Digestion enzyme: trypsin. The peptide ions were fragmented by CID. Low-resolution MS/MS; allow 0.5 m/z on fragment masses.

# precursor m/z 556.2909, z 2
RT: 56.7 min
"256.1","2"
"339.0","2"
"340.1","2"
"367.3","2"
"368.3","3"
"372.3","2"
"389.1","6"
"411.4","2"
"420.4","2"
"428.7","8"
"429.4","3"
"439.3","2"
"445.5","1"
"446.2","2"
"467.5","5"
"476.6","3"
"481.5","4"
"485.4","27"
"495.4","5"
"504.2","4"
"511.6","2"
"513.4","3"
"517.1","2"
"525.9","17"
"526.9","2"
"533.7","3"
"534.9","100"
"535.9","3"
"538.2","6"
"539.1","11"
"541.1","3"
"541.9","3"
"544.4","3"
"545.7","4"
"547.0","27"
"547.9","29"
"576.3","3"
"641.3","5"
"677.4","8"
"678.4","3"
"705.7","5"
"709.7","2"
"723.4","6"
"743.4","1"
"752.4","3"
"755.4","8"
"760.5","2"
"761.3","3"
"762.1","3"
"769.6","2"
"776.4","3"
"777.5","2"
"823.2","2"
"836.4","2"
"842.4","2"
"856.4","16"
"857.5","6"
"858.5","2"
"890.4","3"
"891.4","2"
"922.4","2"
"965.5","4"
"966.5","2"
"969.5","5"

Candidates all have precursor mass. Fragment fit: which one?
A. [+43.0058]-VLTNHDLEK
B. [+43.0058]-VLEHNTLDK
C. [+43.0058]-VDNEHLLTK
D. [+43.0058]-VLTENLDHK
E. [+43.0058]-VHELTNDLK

A fits best. Matched ions (b and y): 12 for A, 7 for B, 4 for C, 7 for D and 3 for E.

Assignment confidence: 85%
Peak labels: 504.2 [y4], 641.3 [y5], 755.4 [y6], 856.4 [y7], 428.7 [y7++], 969.5 [y8], 485.4 [y8++], 723.4 [b6], 836.4 [b7], 965.5 [b8], 372.3 [y3-NH3], 547.0 [precursor-H2O++], 857.5 [y7 M+1], 966.5 [b8 M+1]